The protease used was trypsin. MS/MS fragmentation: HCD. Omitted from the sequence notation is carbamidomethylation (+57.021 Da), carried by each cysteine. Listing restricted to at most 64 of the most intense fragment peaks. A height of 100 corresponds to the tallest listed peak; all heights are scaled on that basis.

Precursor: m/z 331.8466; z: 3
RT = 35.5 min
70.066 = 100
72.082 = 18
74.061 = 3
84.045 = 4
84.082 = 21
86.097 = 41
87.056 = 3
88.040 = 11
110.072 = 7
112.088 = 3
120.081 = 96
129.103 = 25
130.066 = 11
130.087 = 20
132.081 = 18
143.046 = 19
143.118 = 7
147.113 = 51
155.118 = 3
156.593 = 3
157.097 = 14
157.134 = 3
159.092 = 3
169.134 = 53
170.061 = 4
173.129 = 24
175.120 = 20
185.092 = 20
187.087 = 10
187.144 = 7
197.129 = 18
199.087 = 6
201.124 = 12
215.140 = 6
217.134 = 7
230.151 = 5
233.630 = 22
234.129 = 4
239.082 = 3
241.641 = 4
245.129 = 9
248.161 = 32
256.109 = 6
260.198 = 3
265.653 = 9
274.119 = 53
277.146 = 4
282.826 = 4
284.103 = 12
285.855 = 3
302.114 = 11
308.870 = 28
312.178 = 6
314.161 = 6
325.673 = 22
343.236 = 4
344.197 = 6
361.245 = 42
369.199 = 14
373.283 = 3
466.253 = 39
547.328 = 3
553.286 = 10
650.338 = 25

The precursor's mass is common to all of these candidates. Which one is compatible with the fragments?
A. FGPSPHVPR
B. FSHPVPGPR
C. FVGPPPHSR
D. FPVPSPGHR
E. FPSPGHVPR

FPVPSPGHR, choice D.

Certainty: confident, 99%
Ions assigned: y1 at 175.12, y2 at 312.18, y2++ at 156.59, y3 at 369.20, y4 at 466.25, y4++ at 233.63, y5 at 553.29, y5++ at 277.15, y6 at 650.34, y6++ at 325.67, y8+++ at 282.83, b2 at 245.13, b3 at 344.20, a2 at 217.13, immonium P at 70.07, immonium V at 72.08, immonium H at 110.07, immonium R-NH3 at 112.09, immonium F at 120.08